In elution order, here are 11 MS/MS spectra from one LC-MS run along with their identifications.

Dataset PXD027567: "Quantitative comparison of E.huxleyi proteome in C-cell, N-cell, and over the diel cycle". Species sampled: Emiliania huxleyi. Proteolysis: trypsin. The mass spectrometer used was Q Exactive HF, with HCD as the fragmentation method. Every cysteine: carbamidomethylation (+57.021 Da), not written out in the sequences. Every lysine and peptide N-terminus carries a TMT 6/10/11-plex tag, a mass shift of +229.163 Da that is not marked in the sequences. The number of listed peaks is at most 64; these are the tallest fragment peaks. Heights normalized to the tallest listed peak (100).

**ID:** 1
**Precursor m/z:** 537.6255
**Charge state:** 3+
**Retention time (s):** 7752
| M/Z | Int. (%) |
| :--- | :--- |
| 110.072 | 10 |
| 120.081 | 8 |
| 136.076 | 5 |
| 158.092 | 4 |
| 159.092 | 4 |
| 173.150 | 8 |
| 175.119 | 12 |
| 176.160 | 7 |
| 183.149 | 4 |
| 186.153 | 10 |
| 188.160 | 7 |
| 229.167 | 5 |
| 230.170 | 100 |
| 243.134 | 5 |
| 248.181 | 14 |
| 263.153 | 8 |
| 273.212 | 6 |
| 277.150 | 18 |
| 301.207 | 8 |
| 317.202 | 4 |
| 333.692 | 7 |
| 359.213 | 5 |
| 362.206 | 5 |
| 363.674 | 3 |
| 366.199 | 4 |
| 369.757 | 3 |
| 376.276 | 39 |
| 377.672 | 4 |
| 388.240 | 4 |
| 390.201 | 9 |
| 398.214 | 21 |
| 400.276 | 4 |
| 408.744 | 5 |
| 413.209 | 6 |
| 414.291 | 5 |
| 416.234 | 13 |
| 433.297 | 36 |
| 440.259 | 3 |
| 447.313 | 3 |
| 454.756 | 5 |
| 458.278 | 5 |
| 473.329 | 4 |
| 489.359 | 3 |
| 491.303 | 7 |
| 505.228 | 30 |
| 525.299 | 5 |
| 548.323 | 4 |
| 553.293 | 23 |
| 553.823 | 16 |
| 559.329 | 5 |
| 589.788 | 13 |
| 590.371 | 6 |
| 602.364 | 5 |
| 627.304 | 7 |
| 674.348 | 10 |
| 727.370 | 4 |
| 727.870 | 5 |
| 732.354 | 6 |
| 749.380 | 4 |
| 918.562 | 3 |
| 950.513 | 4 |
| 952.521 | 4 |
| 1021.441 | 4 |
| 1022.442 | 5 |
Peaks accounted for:
230.17  cleaved tag
376.28  y(1)
433.30  y(2)
505.23  b(2)
553.82  y(8)++
390.20  b(1)
732.35  b(4)
362.21  a(1)
440.26  y(6)++
Proposed peptide: CDLNVPLDGK, carrying a sodium ion in place of a proton (+21.982 Da) at an undetermined site
Confidence: 0.90
Close rivals: -

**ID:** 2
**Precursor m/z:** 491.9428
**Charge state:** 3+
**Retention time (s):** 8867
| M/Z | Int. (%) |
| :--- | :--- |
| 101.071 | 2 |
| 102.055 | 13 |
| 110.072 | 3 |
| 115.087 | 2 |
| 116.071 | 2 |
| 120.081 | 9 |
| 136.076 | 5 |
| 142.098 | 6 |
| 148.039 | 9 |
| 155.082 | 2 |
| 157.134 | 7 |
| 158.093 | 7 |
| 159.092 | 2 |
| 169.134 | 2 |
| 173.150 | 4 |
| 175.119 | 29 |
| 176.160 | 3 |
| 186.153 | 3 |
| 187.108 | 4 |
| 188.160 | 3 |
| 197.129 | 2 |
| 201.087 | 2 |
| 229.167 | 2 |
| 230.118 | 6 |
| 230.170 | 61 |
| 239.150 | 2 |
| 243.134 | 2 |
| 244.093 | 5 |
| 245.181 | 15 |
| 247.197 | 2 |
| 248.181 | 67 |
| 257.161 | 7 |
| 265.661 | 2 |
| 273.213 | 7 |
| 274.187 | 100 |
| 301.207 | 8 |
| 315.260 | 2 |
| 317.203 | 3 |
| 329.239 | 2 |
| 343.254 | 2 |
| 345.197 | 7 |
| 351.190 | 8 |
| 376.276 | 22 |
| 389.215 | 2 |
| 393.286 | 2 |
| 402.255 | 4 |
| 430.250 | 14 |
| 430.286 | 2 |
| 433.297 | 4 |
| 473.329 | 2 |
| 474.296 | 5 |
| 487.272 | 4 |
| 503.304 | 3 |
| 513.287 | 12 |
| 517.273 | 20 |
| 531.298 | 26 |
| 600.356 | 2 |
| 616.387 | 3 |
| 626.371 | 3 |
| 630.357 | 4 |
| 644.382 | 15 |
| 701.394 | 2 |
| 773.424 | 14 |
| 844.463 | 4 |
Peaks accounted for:
274.19  y(2)
230.17  cleaved tag
175.12  y(1)
531.30  b(3)
517.27  y(5)
644.38  b(4)
430.25  b(2)
773.42  b(5)
102.06  Imm-E
513.29  b(3)-H2O
301.21  b(1)
257.16  y(2)-NH3
158.09  y(1)-NH3
273.21  a(1)
244.09  internal-GAD
630.36  y(6)
402.26  a(2)
844.46  b(6)
616.39  a(4)
503.30  a(3)
626.37  b(4)-H2O
243.13  internal-LE
389.22  y(3)
701.39  y(7)
201.09  internal-EA
Proposed peptide: AETLEALGADVR
Confidence: 0.99
Close rivals: -

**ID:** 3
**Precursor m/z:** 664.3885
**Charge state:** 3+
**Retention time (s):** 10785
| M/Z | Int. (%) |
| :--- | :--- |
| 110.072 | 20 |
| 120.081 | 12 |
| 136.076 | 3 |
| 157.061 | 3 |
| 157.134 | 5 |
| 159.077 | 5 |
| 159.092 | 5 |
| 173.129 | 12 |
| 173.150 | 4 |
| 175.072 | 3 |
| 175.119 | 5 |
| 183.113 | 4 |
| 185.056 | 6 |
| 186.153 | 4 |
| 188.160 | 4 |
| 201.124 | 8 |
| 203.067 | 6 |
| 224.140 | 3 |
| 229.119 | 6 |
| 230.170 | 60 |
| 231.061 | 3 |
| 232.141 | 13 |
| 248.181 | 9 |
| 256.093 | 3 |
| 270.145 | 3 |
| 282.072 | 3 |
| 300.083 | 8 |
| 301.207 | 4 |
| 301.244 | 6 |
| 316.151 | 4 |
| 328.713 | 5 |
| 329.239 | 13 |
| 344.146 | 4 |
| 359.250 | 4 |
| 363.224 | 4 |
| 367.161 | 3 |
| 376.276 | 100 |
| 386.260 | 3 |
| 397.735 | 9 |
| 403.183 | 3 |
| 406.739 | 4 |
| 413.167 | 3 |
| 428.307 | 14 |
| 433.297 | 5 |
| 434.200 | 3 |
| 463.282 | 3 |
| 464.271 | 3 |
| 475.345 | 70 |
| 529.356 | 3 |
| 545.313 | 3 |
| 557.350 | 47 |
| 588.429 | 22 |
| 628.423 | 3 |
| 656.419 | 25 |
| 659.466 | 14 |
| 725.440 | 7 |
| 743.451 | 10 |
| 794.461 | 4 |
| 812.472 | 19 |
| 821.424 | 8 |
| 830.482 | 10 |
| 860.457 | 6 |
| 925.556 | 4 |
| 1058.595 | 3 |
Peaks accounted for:
376.28  y(1)
475.35  y(2)
230.17  cleaved tag
557.35  b(3)
656.42  b(4)
588.43  y(3)
812.47  b(6)-H2O
659.47  y(4)
428.31  b(2)
329.24  b(1)
173.13  internal-SL-CO
743.45  b(5)
830.48  b(6)
201.12  internal-SL
725.44  b(5)-H2O
185.06  internal-DS-H2O
301.24  a(1)
229.12  internal-VE
203.07  internal-DS
159.08  internal-SA
925.56  b(7)-H2O
359.25  y(1)-NH3
183.11  internal-SL-H2O
316.15  internal-EVS
344.15  internal-LDD
231.06  internal-DD
157.06  internal-SS-H2O
529.36  a(3)
628.42  a(4)
175.07  internal-SS
403.18  internal-EVSS
1058.60  b(8)
Proposed peptide: VVEVSSLDDSAALVK isolated at M+1
Confidence: 0.99
Close rivals: -

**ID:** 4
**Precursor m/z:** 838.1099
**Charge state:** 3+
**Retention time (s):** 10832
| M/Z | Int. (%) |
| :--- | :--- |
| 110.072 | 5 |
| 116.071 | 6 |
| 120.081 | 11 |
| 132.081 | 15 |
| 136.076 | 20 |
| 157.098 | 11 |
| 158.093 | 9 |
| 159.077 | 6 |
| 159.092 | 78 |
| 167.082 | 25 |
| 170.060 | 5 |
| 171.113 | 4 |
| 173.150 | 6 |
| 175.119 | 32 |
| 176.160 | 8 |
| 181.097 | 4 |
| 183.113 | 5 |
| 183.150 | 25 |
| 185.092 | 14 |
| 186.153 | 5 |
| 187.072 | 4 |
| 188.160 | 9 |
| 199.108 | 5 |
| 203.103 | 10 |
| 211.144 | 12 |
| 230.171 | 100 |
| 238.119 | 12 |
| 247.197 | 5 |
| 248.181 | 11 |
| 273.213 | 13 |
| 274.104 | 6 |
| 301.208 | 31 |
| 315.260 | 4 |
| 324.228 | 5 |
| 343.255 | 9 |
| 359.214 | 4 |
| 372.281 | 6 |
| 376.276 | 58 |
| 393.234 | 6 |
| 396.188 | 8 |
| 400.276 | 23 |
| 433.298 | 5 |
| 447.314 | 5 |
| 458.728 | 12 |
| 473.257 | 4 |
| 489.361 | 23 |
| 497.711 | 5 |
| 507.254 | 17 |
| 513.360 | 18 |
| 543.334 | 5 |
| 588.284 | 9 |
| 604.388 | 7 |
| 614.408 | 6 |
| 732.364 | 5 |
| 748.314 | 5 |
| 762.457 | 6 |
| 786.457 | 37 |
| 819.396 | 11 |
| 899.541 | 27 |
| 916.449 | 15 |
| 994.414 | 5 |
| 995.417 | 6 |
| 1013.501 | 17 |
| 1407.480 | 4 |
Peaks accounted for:
230.17  cleaved tag
159.09  Imm-W
786.46  b(6)
175.12  y(1)
301.21  b(1)
899.54  b(7)
400.28  b(2)
513.36  b(3)
507.25  y(10)++
1013.50  y(10)
916.45  y(9)
273.21  a(1)
458.73  y(9)++
819.40  y(8)
158.09  y(1)-NH3
274.10  internal-TGD
614.41  b(4)
372.28  a(2)
732.36  y(7)
Proposed peptide: AVITGDLPSAGTWPPSGNSGLER isolated at M+1
Confidence: 0.99
Close rivals: -

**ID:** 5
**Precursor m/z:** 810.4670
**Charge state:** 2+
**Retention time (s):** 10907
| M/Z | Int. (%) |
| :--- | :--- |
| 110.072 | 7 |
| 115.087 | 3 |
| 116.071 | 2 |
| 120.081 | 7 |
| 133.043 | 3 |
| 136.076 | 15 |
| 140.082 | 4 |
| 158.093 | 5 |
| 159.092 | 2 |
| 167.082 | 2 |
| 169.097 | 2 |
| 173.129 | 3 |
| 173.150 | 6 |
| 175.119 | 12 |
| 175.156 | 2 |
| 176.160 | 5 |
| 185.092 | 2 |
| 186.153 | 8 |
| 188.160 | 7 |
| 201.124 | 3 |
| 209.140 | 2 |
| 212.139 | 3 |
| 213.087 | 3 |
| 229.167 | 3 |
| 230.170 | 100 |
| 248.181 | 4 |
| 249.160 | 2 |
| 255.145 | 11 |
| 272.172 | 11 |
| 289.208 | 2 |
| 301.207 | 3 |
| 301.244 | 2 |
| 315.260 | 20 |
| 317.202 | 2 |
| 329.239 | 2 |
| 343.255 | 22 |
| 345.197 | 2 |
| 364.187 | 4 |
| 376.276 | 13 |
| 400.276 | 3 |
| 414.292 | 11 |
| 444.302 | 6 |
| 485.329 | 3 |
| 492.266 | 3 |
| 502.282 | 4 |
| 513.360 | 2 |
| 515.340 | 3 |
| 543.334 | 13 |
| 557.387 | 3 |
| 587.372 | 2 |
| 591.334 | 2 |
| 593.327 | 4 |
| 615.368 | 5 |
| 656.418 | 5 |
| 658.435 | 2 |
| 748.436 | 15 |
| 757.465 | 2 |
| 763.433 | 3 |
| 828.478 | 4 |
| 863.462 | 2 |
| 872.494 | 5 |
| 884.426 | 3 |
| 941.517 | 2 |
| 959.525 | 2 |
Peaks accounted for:
230.17  cleaved tag
343.26  b(1)
315.26  a(1)
748.44  y(6)
136.08  Imm-Y
543.33  b(3)
175.12  y(1)
255.15  y(2)-NH3
414.29  b(2)
272.17  y(2)
872.49  b(6)
656.42  b(4)
158.09  y(1)-NH3
364.19  internal-SIY
515.34  a(3)
941.52  b(7)-H2O
863.46  y(7)
959.53  b(7)
757.47  b(5)
Proposed peptide: IAELTN(+0.98)SIYIPR
Confidence: 0.99
Close rivals: -

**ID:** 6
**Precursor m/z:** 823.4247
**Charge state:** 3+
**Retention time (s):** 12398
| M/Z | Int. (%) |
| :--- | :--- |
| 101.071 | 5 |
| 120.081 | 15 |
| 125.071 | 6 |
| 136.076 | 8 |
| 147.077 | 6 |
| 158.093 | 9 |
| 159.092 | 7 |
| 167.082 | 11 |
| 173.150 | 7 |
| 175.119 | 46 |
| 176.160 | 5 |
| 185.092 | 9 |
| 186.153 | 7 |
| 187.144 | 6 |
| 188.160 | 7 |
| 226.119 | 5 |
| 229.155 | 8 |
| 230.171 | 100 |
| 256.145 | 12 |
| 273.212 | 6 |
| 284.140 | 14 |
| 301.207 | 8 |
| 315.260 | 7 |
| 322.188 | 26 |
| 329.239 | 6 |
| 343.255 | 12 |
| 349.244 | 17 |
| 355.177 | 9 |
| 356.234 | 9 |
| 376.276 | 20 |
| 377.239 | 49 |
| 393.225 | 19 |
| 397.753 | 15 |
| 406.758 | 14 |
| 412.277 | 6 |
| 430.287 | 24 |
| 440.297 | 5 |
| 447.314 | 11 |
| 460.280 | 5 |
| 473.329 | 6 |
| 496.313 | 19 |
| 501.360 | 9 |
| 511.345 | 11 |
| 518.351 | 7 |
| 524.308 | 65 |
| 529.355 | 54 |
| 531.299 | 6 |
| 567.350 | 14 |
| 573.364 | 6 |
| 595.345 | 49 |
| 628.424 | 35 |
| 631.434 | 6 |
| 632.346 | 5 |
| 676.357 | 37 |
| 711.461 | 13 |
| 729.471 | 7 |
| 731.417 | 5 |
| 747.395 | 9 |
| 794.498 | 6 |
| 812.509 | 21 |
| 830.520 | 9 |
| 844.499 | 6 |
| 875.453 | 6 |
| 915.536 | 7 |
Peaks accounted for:
230.17  cleaved tag
529.36  b(3)
175.12  y(1)
676.36  y(5)
628.42  b(4)
322.19  y(2)
430.29  b(2)
812.51  b(6)-H2O
393.23  y(3)
120.08  Imm-F
711.46  b(5)-H2O
343.26  b(1)
511.35  b(3)-H2O
501.36  a(3)
747.40  y(6)
830.52  b(6)
355.18  internal-APW
158.09  y(1)-NH3
729.47  b(5)
159.09  Imm-W
315.26  a(1)
875.45  y(7)
412.28  b(2)-H2O
101.07  Imm-Q
Proposed peptide: ISVVTTIGAGDSM(+15.99)DQAPWAFR isolated at M+1
Confidence: 0.99
Close rivals: -

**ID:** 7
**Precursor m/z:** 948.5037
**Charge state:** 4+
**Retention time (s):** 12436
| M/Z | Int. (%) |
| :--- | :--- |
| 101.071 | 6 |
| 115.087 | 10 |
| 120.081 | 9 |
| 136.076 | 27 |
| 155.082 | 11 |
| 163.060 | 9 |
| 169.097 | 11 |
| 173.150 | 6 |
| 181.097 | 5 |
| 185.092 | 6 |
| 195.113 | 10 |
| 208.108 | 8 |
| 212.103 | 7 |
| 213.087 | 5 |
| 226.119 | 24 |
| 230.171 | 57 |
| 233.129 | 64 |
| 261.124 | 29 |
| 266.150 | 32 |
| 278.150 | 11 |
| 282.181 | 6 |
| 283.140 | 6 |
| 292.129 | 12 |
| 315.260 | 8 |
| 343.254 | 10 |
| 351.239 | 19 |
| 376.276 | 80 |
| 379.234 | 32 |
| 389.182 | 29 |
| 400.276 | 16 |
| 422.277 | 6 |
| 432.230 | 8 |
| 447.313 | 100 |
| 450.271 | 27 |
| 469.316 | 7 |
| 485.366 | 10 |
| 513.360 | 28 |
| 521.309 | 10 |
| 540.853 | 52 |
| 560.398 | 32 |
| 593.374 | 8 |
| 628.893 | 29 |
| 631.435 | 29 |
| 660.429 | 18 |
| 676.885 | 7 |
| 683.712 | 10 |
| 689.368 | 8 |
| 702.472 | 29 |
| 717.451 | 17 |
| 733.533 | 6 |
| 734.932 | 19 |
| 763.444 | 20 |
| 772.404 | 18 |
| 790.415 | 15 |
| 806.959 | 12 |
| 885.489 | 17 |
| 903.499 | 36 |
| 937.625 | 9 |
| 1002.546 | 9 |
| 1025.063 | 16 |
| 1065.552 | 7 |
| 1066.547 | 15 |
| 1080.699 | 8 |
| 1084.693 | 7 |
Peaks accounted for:
376.28  y(1)
230.17  cleaved tag
628.89  y(7)++
389.18  internal-PYQ
513.36  b(3)
136.08  Imm-Y
763.44  y(10)++
734.93  y(9)++
660.43  b(4)
717.45  b(5)
400.28  b(2)
1025.06  y(16)++
1066.55  b(8)
806.96  y(11)++
683.71  y(16)+++
485.37  a(3)
343.25  b(1)
1002.55  b(8)-CH4SO
120.08  Imm-F
937.63  y(4)
315.26  a(1)
593.37  y(6)++
469.32  y(4)++
1084.69  y(5)
212.10  internal-PGG
101.07  Imm-Q
283.14  internal-QPG
733.53  y(2)
Proposed peptide: IGIFGM(+15.99)SDISSPYQPGGPQSGPDATFGFKK isolated at M+1
Confidence: 0.99
Close rivals: -

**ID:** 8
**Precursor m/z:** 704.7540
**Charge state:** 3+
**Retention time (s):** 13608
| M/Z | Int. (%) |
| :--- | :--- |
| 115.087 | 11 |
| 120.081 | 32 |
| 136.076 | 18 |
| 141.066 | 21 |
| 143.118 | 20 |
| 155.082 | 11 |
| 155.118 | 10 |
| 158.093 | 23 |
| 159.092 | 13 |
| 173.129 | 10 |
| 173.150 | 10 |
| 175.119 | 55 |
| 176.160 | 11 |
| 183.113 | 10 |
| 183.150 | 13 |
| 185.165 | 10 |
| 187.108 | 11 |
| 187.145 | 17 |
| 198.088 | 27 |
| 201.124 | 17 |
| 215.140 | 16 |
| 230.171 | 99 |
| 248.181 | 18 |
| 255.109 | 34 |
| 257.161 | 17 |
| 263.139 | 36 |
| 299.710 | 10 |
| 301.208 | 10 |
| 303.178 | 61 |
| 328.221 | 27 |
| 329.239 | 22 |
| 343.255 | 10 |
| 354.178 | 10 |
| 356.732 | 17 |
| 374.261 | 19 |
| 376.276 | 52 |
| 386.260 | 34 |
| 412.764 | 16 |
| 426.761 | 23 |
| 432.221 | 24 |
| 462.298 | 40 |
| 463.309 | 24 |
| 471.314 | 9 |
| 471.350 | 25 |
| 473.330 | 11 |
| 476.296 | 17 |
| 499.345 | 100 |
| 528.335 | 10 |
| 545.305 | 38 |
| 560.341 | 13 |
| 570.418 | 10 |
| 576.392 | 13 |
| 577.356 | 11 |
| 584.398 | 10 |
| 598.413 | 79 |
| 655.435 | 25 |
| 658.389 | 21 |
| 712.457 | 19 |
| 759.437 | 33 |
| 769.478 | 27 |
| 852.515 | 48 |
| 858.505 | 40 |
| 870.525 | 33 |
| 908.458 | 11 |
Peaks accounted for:
499.35  b(3)
230.17  cleaved tag
598.41  b(4)
303.18  y(3)
175.12  y(1)
852.52  b(8)-H2O
858.51  y(8)
545.31  y(5)
386.26  b(2)
870.53  b(8)
759.44  y(7)
769.48  b(7)
328.22  internal-TIL
655.44  b(5)
471.35  a(3)
432.22  y(4)
158.09  y(1)-NH3
329.24  b(1)
658.39  y(6)
712.46  b(6)
201.12  internal-TV
187.15  internal-TI-CO
215.14  internal-TI
183.11  internal-TV-H2O
570.42  a(4)
173.13  internal-TV-CO
Proposed peptide: VGLVGGGTVGGGIVTILEGAR isolated at M+1
Confidence: 0.99
Close rivals: -

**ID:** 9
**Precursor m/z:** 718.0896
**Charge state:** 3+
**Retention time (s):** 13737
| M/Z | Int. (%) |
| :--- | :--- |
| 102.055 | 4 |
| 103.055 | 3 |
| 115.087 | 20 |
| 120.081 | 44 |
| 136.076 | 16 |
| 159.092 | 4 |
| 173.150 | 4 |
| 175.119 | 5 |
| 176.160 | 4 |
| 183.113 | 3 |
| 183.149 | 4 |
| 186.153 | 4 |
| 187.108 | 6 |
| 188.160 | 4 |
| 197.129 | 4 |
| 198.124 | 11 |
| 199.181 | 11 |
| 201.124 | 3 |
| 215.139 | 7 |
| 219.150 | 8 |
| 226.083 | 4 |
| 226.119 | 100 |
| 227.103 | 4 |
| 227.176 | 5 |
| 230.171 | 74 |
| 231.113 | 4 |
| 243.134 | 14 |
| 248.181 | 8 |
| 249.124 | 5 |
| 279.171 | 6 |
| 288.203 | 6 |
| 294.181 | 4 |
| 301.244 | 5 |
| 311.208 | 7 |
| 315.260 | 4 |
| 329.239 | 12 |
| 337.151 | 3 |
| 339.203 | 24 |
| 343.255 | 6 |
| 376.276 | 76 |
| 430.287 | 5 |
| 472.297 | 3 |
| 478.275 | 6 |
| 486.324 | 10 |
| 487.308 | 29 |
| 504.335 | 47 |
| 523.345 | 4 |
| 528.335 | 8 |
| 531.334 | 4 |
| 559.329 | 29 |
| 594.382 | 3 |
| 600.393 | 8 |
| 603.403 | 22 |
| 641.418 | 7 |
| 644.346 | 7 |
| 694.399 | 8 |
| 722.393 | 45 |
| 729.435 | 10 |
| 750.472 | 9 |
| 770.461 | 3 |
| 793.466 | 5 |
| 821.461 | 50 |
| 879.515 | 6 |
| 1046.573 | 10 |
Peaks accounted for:
226.12  internal-PQ
376.28  y(1)
230.17  cleaved tag
821.46  b(5)
504.34  y(2)
722.39  b(4)
120.08  Imm-F
487.31  y(2)-NH3
559.33  b(3)
339.20  internal-PQI
603.40  y(3)
136.08  Imm-Y
243.13  internal-IE
329.24  b(1)
199.18  internal-II-CO
198.12  internal-PQ-CO
1046.57  b(7)
486.32  y(2)-H2O
750.47  y(4)
694.40  a(4)
215.14  internal-IE-CO
879.52  y(5)
793.47  a(5)
430.29  b(2)
301.24  a(1)
227.18  internal-II
102.06  Imm-E
197.13  internal-VP
531.33  a(3)
Proposed peptide: VTEYVPQIIEFVQK isolated at M+1
Confidence: 0.99
Close rivals: -

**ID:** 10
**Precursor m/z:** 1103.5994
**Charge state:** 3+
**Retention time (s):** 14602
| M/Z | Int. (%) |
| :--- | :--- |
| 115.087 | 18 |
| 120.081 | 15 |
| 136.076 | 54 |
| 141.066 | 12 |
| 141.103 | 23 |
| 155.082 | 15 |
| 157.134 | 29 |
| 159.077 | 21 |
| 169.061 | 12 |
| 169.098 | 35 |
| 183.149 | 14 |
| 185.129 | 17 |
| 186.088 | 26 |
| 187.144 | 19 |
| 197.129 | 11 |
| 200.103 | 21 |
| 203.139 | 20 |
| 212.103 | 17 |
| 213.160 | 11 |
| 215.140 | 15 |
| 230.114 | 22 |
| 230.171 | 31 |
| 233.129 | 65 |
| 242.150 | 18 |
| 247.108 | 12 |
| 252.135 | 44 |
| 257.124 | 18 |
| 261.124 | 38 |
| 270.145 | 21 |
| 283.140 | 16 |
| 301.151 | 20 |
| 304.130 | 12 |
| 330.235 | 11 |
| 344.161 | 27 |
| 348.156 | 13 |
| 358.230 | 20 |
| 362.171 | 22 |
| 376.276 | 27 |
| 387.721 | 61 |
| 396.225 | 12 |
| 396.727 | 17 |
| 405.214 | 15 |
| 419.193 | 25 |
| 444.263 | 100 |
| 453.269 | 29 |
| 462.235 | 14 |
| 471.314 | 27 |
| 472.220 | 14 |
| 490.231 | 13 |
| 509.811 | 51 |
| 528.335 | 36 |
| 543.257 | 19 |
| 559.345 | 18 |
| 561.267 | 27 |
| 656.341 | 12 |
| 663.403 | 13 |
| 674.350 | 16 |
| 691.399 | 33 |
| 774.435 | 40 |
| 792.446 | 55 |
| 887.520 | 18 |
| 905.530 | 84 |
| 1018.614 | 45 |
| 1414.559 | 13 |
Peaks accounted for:
905.53  b(7)
792.45  b(6)
136.08  Imm-Y
1018.61  b(8)
252.14  internal-PAT-H2O
774.44  b(6)-H2O
528.34  b(4)
691.40  b(5)
230.17  cleaved tag
471.31  b(3)
561.27  internal-PYTGAA
344.16  internal-PYT-H2O
419.19  internal-PYTG
230.11  internal-TGA
362.17  internal-PYT
270.15  internal-PAT
200.10  internal-GAA
203.14  y(2)
301.15  internal-TGAA
358.23  b(2)
887.52  b(7)-H2O
257.12  internal-AAN
242.15  internal-ALG
185.13  y(2)-H2O
212.10  internal-TGA-H2O
674.35  internal-PATLQY
405.21  internal-LQY
490.23  internal-PYTGA
663.40  a(5)
330.24  a(2)
Proposed peptide: GALGYTIIVAANADEPATLQYIAPYTGAALA
Confidence: 0.90
Close rivals: -

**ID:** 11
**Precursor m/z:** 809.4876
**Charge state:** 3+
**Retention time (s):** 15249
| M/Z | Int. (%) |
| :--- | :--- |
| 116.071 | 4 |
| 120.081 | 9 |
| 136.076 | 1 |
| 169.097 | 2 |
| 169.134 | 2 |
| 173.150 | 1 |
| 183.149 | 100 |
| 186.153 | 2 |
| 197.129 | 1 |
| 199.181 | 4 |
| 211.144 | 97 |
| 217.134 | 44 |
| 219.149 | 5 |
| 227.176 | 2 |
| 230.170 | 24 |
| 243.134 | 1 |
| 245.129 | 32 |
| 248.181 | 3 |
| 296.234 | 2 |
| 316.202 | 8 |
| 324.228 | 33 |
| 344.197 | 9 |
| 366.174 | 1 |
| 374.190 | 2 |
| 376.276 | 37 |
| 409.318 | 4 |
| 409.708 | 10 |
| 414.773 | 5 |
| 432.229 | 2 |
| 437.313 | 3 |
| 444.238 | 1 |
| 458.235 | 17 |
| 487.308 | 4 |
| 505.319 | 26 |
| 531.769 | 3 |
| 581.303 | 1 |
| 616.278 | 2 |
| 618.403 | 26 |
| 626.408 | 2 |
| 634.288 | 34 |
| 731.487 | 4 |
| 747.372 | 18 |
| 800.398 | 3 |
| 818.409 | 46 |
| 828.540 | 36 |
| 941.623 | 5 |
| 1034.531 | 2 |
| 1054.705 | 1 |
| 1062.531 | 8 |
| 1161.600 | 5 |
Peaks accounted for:
818.41  b(6)
376.28  y(1)
828.54  y(5)
634.29  b(4)
324.23  internal-PLL
618.40  y(3)
505.32  y(2)
230.17  cleaved tag
747.37  b(5)
344.20  internal-PFV
120.08  Imm-F
1062.53  b(8)
414.77  y(5)++
941.62  y(6)
1161.60  b(9)
731.49  y(4)
487.31  y(2)-H2O
437.31  internal-PLLL
800.40  b(6)-H2O
432.23  b(2)
1034.53  a(8)
616.28  b(4)-H2O
1054.71  y(7)
Proposed peptide: DSSDIAPFVPLLLPLLEK isolated at M+1
Confidence: 0.99
Close rivals: -